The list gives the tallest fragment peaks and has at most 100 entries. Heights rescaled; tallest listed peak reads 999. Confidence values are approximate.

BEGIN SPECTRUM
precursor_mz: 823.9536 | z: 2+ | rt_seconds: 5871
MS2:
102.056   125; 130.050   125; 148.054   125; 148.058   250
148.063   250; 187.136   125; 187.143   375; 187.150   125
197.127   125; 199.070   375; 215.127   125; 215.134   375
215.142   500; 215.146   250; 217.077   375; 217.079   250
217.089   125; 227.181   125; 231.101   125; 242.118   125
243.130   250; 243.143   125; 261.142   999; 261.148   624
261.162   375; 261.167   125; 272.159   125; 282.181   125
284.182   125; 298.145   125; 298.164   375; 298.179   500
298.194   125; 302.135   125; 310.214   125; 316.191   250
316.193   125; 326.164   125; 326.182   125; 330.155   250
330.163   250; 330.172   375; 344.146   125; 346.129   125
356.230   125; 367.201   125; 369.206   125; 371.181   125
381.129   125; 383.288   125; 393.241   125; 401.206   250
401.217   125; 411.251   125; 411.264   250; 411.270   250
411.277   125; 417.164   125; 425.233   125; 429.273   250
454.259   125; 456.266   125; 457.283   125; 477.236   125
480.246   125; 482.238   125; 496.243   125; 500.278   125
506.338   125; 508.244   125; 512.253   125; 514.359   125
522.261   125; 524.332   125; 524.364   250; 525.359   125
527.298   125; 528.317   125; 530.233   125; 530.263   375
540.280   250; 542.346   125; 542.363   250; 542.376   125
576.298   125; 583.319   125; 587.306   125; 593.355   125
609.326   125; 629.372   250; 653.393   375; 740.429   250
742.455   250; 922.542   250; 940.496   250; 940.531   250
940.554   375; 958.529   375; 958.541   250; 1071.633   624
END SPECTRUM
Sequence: TLTLLEASELVSEIE 99%
Chemical formula: C72H123N15O28
Calculated mass: 1645.8662 Da
Error: +16.0 ppm
Explained intensity: 31%
Bond coverage: 9 of 14
Protein match: Uncharacterized protein (CHLRE_13g581650v5, A0A2K3D0E8)
Protein's organism: Chlamydomonas reinhardtii
Measured neutral mass: 1645.893 Da
Termini: one end was not made by the enzyme
Residues whose order the peaks leave open: T1-L2, E6-A7, S8-E9, V11-E13
Annotated peaks: 102.06 is Imm-E, 130.05 is y1-H2O+, 148.06 is y1+, 187.14 is a2+, 197.13 is b2-H2O+, 215.14 is b2+, 243.13 is y2-H2O+, 261.14 is y2+, 298.18 is b3-H2O+, 316.19 is b3+, 330.17 is int. SEL, 401.21 is int. LEAS, 411.26 is b4-H2O+, 417.16 is int. EASE, 429.27 is b4+, 542.36 is b5+, 576.30 is y5+, 653.39 is b6-H2O+, 742.46 is b7+, 940.50 is b9-H2O+, 958.53 is b9+

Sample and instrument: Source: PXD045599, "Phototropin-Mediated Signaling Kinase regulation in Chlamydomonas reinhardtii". Taxon: Chlamydomonas reinhardtii. Protease for the digest: trypsin. MS/MS acquired on TripleTOF 5600.